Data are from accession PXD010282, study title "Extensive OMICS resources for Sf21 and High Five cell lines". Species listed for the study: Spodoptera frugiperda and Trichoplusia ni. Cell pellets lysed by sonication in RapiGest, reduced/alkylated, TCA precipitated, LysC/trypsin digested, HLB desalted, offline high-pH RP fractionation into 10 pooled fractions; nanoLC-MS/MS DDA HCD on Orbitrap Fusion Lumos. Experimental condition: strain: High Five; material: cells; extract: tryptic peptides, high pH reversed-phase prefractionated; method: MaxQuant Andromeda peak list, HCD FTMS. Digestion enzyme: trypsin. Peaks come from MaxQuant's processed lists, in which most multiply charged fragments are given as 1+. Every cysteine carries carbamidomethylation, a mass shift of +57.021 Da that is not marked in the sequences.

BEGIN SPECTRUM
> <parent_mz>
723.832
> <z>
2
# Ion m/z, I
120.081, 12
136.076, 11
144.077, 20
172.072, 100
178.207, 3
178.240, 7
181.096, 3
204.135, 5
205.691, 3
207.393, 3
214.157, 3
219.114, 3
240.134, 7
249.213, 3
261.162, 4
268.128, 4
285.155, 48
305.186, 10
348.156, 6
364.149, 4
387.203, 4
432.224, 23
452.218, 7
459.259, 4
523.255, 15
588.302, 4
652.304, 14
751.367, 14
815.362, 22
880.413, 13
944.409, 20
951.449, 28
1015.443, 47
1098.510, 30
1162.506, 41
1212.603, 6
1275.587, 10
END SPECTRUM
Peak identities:
mz,ion
204.135,y2
305.186,y3
452.218,y4
523.255,y5
652.304,y6
815.362,y7
944.409,y8
1015.443,y9
1162.506,y10
1275.587,y11
172.072,b1
285.155,b2
432.224,b3
459.259,y5-CH4SO
588.302,y6-CH4SO
751.367,y7-CH4SO
951.449,y9-CH4SO
1098.510,y10-CH4SO
268.128,b2-NH3
144.077,a1
219.114,FA internal
261.162,IF internal
348.156,FAE internal
364.149,AEY internal
120.081,imm F
136.076,imm Y
Proposed peptide: (carb)-QIFAEYEAM(ox)TGK [90%]
Chemical formula: C63H95N15O22S
Intensity explained: 90%
Cleavages seen: 10 of 11
Protein's organism: Trichoplusia ni
Measured neutral mass: 1445.649 Da
Order not shown by the fragments: G11-K12